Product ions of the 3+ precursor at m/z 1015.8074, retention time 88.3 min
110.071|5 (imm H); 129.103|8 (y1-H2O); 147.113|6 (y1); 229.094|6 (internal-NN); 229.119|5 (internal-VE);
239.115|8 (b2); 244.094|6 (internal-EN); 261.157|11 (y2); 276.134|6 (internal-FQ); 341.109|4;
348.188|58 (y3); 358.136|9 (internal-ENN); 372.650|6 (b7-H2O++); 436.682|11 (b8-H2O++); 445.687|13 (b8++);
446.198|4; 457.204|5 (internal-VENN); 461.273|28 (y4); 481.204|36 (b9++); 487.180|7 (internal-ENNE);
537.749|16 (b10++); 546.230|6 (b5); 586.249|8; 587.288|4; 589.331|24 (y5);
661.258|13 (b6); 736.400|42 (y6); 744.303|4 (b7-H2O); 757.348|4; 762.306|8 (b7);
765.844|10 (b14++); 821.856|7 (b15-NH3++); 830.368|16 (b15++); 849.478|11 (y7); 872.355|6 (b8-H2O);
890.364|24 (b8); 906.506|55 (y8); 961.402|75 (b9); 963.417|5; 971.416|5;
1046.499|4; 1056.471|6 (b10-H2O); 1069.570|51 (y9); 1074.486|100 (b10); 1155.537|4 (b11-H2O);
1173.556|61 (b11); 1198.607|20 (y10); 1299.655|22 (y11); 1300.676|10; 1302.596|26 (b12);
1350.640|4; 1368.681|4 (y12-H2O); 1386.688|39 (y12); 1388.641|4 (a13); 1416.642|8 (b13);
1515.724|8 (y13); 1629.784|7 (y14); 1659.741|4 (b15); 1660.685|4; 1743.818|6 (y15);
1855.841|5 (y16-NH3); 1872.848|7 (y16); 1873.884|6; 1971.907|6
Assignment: HTSGYDTQAIVENNESTEYGLFQISNK - 99%
Modifications: none
Theoretical neutral mass: 3044.3999 Da
Mass error: +0.1 ppm
Bond coverage: 23 of 26
Measured neutral mass: 3044.400 Da

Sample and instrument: The sample originates from Homo sapiens. MS2 fragmentation method: HCD.